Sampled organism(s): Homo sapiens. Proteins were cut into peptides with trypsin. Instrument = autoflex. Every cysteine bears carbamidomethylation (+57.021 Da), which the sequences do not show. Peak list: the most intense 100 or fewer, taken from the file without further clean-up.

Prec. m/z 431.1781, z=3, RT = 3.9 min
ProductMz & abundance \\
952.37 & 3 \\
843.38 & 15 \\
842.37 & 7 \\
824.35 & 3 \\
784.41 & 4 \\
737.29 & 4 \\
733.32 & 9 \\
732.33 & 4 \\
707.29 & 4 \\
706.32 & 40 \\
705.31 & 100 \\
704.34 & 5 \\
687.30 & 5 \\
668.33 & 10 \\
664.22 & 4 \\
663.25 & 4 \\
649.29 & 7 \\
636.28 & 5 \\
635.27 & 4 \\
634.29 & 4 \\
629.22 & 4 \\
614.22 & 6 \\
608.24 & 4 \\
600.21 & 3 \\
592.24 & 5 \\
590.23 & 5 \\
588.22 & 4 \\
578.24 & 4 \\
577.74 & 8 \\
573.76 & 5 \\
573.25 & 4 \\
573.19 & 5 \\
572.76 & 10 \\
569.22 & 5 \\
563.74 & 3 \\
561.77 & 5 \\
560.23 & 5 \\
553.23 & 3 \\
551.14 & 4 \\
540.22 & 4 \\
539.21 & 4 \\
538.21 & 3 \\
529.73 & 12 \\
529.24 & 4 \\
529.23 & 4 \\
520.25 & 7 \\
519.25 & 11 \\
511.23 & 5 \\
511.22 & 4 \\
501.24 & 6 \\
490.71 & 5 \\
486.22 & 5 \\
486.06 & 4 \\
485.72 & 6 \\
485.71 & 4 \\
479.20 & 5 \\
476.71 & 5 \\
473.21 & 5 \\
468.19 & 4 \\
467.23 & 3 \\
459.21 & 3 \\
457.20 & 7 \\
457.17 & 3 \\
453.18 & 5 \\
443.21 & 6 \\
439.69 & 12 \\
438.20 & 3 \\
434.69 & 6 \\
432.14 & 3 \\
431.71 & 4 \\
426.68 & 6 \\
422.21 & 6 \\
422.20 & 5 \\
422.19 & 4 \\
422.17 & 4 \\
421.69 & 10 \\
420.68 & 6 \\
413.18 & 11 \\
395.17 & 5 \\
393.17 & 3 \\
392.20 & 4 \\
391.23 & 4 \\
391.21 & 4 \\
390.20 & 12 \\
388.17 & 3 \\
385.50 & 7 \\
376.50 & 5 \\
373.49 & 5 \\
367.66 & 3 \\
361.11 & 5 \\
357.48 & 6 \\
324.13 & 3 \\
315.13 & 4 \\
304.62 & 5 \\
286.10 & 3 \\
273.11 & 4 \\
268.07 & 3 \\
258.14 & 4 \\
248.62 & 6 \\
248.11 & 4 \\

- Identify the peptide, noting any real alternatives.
  1) M(ox)SSGAHGEEGSAR (prob. 99%)

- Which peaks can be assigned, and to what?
  y4+	390.20
y5+	519.25
y7+	705.31
y8+	842.37
y8++	421.69
y9++	457.20
y10++	485.72
y11++	529.24
y12++	572.76
y5-H2O+	501.24
y7-H2O+	687.30
y8-H2O+	824.35
y8-NH3++	413.18
y10-H2O++	476.71
y12-H2O++	563.74
b6-H2O+	569.22
int. AHGE	395.17
y4+ isotope	391.21
y8++ isotope	422.20
y10++ isotope	486.22
y5+ isotope	520.25
y7+ isotope	706.32

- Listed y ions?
  y4, y5, y7, y8, y9, y10, y11 and y12.